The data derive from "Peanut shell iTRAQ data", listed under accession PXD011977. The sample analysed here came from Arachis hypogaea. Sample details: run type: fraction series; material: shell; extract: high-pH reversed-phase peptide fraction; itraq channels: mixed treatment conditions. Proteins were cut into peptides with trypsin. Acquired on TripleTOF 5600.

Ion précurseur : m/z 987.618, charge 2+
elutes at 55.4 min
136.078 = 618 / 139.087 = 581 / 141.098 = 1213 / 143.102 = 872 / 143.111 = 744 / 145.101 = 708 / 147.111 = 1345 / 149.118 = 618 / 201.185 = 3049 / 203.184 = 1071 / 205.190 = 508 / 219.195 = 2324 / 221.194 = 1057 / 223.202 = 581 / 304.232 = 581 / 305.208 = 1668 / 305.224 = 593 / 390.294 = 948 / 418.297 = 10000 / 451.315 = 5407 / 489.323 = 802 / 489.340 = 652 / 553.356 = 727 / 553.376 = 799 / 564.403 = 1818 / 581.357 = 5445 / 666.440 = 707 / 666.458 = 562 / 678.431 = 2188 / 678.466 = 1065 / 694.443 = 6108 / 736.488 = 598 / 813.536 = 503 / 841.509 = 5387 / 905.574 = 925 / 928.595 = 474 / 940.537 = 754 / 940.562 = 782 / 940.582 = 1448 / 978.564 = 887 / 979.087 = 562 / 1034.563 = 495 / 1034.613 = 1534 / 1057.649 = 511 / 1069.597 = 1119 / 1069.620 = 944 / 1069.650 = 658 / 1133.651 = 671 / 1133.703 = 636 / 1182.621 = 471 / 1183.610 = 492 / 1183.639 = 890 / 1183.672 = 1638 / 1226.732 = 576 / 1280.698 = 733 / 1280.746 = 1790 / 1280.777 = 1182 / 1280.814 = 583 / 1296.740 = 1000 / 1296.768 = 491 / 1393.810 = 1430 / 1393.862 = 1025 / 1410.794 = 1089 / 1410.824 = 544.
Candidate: [iTRAQ8plex]-LYLFVENINLK[iTRAQ8plex] [high, 99%]
Intensity explained: 56%; Bonds covered: 10 of 10; Source protein: Uncharacterized protein (Ahy_A01g004696, A0A445EWU9); Protein positions: 298-308; Residues the ladder does not order: none
Fragment annotation: 418.297 [b1] | 694.443 [b3] | 581.357 [b2] | 451.315 [y1] | 841.509 [b4] | 564.403 [y2] | 1280.746 [y8] | 1183.672 [b7] | 1034.613 [y6] | 940.582 [b5] | 1393.810 [y9] | 1410.794 [b9] | 1296.740 [b8] | 390.294 [a1] | 1069.620 [b6] | 905.574 [y5] | 553.356 [a2] | 136.078 [imm(Y)] | 666.458 [a3] | 979.087 [p-17^2]